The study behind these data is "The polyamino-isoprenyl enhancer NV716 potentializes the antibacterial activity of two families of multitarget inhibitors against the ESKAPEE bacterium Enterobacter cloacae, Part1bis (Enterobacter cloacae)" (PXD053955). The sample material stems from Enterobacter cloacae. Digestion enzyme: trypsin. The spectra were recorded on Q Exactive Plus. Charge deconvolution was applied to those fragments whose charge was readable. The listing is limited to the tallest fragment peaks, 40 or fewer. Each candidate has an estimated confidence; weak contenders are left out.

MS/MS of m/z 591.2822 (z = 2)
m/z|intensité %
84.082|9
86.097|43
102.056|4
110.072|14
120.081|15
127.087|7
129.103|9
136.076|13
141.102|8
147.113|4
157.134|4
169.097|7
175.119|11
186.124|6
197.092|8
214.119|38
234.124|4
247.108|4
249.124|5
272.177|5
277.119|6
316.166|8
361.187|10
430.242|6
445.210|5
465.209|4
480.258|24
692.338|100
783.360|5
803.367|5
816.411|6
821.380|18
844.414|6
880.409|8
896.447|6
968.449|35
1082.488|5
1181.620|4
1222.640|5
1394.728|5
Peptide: VNFEPDSAFR (confident)
Theoretical neutral mass: 1180.5513 Da
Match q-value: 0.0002
Order not shown by the fragments: P5-D6, S7-F9
Peak annotations:
m/z 175.119: y1 +R
m/z 480.258: y4 +SAF
m/z 692.338: y6 +PD
m/z 821.380: y7 +E
m/z 968.449: y8 +F
m/z 1082.488: y9 +N
m/z 214.119: b2 +VN
m/z 361.187: b3 +F
m/z 803.367: y7-H2O
m/z 197.092: b2-NH3
m/z 186.124: a2
m/z 249.124: int FE-CO
m/z 277.119: int FE
m/z 102.056: imm E
m/z 120.081: imm F